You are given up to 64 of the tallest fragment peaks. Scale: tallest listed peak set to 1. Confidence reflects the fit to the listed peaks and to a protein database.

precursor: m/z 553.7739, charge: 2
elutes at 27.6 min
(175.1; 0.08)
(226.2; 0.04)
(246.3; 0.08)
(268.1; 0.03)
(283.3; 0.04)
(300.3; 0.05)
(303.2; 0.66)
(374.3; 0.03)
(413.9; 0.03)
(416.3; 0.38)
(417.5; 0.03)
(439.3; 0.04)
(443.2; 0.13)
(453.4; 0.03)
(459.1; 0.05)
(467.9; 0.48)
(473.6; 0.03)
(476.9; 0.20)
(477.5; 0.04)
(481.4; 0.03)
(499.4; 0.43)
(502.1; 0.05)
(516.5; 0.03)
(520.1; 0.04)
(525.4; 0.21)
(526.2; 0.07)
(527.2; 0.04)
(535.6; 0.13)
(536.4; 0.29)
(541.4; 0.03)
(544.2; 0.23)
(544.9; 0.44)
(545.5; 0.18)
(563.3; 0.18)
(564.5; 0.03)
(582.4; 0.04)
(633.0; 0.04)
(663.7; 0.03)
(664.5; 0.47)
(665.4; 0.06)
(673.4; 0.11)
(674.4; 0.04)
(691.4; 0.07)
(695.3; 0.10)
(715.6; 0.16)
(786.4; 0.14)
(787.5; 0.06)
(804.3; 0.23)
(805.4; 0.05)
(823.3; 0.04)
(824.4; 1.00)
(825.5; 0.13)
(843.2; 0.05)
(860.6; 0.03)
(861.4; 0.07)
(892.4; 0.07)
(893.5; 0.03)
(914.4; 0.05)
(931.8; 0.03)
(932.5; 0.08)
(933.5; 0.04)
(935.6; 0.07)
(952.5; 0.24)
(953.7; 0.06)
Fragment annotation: 175.1: y1 +R, 246.3: y2 +A, 303.2: y3 +G, 416.3: y4 +L, 563.3: y5 +F, 664.5: y6 +T, 824.4: y7 +C(cam), 952.5: y8 +Q, 476.9: y8++, 525.4: y9++ +P, 443.2: b4, 544.2: b5 +T, 691.4: b6 +F, 804.3: b7 +L, 861.4: b8 +G, 932.5: b9 +A, 467.9: y8-H2O++, 673.4: b6-H2O, 786.4: b7-H2O, 914.4: b9-H2O, 544.9: precursor-H2O++, 417.5: y4 iso1, 564.5: y5 iso1, 665.4: y6 iso1, 805.4: b7 iso1, 825.5: y7 iso1, 933.5: b9 iso1, 953.7: y8 iso1
First choice: GPQC(cam)TFLGAR (secure)
Elemental formula: C47H75N15O14S | Theoretical neutral mass: 1105.5339 Da | Precursor error: -0.6 ppm | Share of listed intensity explained: 70% | Cleavages seen: 9 of 9 | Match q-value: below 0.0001 | Residues whose order the peaks leave open: none

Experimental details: In terms of species, the sample is from Verticillium longisporum. Sample details: strain: Vl43; material: culture supernatant (exoproteome); medium: simulated xylem medium; time: 4 days in test medium after 4 days pre-culture. Digestion enzyme: trypsin. MS instrument: LTQ Orbitrap Velos | fragmentation: CID. Low-resolution MS/MS; allow 0.5 m/z on fragment masses.